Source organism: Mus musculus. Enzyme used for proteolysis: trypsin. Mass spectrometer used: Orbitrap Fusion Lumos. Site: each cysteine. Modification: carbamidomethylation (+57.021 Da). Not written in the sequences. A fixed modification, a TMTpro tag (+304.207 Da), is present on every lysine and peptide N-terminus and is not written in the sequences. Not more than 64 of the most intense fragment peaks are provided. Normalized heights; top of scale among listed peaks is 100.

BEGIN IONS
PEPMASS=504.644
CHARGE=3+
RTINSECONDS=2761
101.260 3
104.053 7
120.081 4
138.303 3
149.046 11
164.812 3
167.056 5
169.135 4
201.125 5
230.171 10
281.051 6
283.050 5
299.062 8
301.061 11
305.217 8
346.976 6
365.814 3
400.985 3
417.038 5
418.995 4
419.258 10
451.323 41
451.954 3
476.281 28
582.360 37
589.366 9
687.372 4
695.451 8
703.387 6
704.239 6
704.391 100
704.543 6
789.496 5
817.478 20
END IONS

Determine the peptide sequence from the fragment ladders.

Precursor neutral mass is 1510.910 Da (m/z 504.644, charge state 3+).

y-ion ladder, read starting at the C-terminus, from H2O plus a proton (19.018):
y1 451.323: +432.305 = K(+304.21)
y2 582.360: +131.037 = M
y3 695.451: +113.091 = L/I
Spacing between the final y ion and MH+: 816.47 = an open gap

Start at 1.007 (a proton) and follow the b series from the N-terminus:
b1 419.258: +418.251 = N with the terminal +304.21
b2 476.281: +57.023 = G
b3 589.366: +113.085 = L/I
b4 704.391: +115.025 = D
b5 817.478: +113.087 = L/I
Final b -> MH+ less water: 676.43 = an open gap

Calculated mass 1510.904 Da; matched peptide NGIDLLMK. Note that the steps do not separate L from I.

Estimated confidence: 99%
Fragment ions: 704.391 is b4, 451.323 is y1, 582.360 is y2, 476.281 is b2, 817.478 is b5, 419.258 is b1, 589.366 is b3, 695.451 is y3, 305.217 is whole tag, 104.053 is immonium M, 687.372 is b4-NH3